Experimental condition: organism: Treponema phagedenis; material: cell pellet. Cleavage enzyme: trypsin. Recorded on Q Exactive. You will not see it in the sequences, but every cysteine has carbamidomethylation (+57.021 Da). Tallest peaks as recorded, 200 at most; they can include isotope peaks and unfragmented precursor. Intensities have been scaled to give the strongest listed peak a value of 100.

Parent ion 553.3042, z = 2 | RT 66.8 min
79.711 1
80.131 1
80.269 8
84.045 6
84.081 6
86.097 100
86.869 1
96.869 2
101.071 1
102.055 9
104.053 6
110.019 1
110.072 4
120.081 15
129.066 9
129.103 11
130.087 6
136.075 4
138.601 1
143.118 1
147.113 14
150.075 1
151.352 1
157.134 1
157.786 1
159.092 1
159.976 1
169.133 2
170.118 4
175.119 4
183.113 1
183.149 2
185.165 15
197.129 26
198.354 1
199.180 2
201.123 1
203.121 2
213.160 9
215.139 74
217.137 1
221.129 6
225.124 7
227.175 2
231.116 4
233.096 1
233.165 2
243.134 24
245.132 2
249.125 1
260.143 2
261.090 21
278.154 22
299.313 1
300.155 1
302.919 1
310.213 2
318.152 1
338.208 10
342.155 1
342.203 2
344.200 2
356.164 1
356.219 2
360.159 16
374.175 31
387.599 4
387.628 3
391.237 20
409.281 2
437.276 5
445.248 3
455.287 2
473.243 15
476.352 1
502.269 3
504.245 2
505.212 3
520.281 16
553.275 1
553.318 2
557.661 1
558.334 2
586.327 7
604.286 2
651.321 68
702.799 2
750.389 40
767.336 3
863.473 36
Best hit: EILVMELMK
Confidence: very strong, 99%
Other possibilities: none close
Precursor mass error: +1.4 ppm; Cleavages seen: 7 of 8; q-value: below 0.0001; Neutral mass: 1104.594 Da
Fragment ions:
E-H2O immonium 84.05
K-NH3 immonium 84.08
L/I immonium 86.10
a1 102.06
M immonium 104.05
y1-H2O 129.10
y1-NH3 130.09
y1 147.11
internal-LV-CO 185.17
internal-IL-CO 199.18
internal-VM-CO 203.12
internal-LV 213.16
a2 215.14
internal-LM-CO 217.14
b2-H2O 225.12
internal-IL 227.18
internal-VM 231.12
internal-ME-CO 233.10
b2 243.13
internal-LM 245.13
y2-H2O 260.14
internal-ME 261.09
y2 278.15
b3-H2O 338.21
internal-LVM 344.20
internal-MEL-H2O 356.16
b3 356.22
internal-VME 360.16
internal-MEL 374.18
y3 391.24
b4-H2O 437.28
b4 455.29
internal-LVME 473.24
y4-H2O 502.27
internal-MELM 505.21
y4 520.28
a5 558.33
b5 586.33
y5 651.32
y6 750.39
y7 863.47